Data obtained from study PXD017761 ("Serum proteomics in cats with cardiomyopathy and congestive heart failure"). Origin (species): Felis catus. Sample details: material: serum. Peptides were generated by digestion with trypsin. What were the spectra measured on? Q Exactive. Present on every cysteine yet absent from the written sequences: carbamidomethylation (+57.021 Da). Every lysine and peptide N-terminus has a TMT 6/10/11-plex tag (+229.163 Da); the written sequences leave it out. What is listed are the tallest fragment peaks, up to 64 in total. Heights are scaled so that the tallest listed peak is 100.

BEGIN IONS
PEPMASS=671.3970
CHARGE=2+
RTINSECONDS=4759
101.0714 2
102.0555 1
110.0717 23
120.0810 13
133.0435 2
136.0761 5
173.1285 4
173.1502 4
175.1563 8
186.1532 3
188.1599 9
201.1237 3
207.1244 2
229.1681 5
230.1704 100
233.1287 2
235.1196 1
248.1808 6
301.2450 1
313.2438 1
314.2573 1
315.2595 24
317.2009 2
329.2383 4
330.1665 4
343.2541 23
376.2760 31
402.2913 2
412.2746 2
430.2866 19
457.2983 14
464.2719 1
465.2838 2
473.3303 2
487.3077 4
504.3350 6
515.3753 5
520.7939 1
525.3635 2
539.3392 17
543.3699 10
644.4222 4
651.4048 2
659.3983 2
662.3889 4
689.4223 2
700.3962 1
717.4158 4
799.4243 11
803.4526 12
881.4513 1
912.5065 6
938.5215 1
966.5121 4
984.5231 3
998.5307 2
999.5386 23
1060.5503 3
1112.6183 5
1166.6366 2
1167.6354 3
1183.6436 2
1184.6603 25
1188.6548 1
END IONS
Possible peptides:
#1 ISLEMYK, probability 0.95
Precursor error: +1.1 ppm; Backbone bonds with an ion: 5 of 6; From protein: Sushi domain-containing protein (A0ABI7W889); Position in protein: 172-178
Explained peaks:
376.2760  y1
539.3392  y2
799.4243  y4
912.5065  y5
999.5386  y6
343.2541  b1
430.2866  b2
543.3699  b3
803.4526  b5
966.5121  b6
412.2746  b2-H2O
525.3635  b3-H2O
315.2595  a1
402.2913  a2
515.3753  a3
938.5215  a6
662.3889  p-H2O^2+
173.1285  internal-SL-CO
201.1237  internal-SL
330.1665  internal-SLE
102.0555  imm E
136.0761  imm Y
230.1704  intact tag